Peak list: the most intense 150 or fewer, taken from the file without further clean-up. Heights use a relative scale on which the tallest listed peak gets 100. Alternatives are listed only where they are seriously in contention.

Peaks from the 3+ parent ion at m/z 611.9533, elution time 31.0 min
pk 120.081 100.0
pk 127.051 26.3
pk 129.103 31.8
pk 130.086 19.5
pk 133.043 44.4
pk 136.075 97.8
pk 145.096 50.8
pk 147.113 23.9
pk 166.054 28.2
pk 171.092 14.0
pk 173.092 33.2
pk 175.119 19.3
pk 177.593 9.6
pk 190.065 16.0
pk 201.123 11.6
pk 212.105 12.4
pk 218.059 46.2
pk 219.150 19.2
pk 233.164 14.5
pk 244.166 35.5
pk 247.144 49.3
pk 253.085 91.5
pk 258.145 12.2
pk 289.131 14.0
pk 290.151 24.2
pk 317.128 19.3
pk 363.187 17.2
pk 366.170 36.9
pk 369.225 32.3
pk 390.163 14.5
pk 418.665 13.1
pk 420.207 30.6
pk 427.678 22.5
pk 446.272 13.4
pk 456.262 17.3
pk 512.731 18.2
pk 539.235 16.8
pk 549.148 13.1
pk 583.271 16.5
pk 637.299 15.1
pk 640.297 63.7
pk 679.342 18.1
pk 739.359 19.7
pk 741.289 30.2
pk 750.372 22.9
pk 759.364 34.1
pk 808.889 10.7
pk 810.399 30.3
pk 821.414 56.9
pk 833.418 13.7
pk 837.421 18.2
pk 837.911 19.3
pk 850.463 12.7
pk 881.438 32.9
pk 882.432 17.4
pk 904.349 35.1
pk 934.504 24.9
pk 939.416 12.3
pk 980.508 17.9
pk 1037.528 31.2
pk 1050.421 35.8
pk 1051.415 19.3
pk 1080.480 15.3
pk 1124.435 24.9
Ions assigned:
- y1-H2O, 129.103
- y1-NH3, 130.086
- a1, 133.043
- imm(Y), 136.075
- y1, 147.113
- y3-H2O++, 173.092
- a2, 190.065
- b2, 218.059
- y2-H2O, 258.145
- a3, 289.131
- b3, 317.128
- y3, 363.187
- b7-H2O++, 390.163
- b8-H2O++, 418.665
- y4, 420.207
- b8++, 427.678
- b10++, 512.731
- b11-H2O++, 539.235
- y5, 583.271
- y6, 640.297
- y7, 739.359
- y15-H2O++, 750.372
- y15++, 759.364
- y16++, 808.889
- y8, 810.399
- y17++, 837.421
- y9, 881.438
- y10, 980.508
- y11, 1037.528
Rank 1: C(+57.02)GVDLDHGVAAVGYGSEK, secure, 99%
Monoisotopic mass: 1832.8363 Da | From protein: Actinidain (OLEA9_A100865, A0A8S0SY79) | Neutral mass: 1832.838 Da | Order taken from the database: D4-H7, S16-E17

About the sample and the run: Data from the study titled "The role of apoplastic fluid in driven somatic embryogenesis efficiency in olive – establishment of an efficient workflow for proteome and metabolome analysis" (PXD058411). Source organism: Olea europaea subsp. europaea. The sample: strain: cultivar Galega vulgar, embryogenic line; material: conditioned culture medium (secretome). Digested with trypsin. Spectra were acquired on Orbitrap Exploris 240.